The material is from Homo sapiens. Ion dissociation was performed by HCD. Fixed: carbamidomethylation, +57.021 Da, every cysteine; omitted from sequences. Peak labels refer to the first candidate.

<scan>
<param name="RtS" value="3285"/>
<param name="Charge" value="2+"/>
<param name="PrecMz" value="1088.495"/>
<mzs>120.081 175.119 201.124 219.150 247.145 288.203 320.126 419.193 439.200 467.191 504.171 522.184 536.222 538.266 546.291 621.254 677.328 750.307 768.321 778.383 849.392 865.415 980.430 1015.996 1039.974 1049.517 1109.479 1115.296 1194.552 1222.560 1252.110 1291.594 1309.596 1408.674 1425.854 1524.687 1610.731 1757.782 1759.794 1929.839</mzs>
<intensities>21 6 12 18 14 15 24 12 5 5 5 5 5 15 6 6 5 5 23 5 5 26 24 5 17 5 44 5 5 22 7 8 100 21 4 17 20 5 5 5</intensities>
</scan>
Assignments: 175.119 = y1 +R, 288.203 = y2 +I, 546.291 = y4 +EE, 677.328 = y5 +M, 778.383 = y6 +T, 865.415 = y7 +S, 980.430 = y8 +D, 1109.479 = y9 +E, 1222.560 = y10 +L, 1309.596 = y11 +S, 1408.674 = y12 +V, 1610.731 = y14 +SD, 1757.782 = y15 +F, 1929.839 = y17 +GD, 247.145 = b2 +VF, 419.193 = b4 +GD, 768.321 = b7 +FSD, 1291.594 = y11-H2O, 750.307 = b7-H2O, 849.392 = b8-H2O, 219.150 = a2, 201.124 = int. SL, 320.126 = int. FGD, 467.191 = int. FGDF, 120.081 = F immonium
Best hit: VFGDFSDVSLEDSTMEEIR, very strong
PTMs: none | Elemental formula: C93H142N22O36S | Cleavages seen: 14 of 18 | Source protein: Uncharacterized protein C19orf44 (C19orf44, Q9H6X5) | Residues: 14-32 | Neutral mass: 2174.975 Da | Residues whose order the peaks leave open: V1-F2, G3-D4, S6-D7